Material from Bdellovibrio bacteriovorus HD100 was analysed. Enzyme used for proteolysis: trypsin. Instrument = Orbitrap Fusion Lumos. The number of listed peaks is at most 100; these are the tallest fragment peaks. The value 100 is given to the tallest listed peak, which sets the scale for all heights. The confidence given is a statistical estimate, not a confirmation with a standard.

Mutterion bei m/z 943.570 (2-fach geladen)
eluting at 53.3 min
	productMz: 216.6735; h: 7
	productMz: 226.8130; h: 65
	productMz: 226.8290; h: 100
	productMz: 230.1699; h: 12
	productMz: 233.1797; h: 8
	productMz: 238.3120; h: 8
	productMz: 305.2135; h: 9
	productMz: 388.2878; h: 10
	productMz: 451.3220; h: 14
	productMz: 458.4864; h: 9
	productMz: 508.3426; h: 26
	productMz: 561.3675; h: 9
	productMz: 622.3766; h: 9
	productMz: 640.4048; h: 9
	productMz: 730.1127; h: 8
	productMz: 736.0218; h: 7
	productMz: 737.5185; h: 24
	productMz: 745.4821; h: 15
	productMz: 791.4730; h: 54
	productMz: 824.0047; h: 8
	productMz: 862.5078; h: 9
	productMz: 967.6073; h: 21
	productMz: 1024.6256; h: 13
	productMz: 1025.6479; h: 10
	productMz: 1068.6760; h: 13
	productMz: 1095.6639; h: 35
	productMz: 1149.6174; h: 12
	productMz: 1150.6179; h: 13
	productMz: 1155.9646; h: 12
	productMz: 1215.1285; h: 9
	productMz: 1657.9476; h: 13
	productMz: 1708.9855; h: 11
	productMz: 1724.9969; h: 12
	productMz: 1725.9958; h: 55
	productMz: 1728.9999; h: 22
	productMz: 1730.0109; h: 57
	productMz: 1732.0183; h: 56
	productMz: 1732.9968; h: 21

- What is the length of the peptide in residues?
  9 amino acid residues.

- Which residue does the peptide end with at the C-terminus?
  Lysine, i.e. K.

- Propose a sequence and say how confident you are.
  (tmtpro)-K(tmtpro)TEGAPWGK(tmtpro) (prob. 0.99)

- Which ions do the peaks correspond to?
  305.2135 = tag ion, 451.3220 = y1, 508.3426 = y2, 737.5185 = b1, 791.4730 = y4, 862.5078 = y5, 967.6073 = b3, 1024.6256 = b4, 1095.6639 = b5, 1149.6174 = y8, 1150.6179 = y8 M+1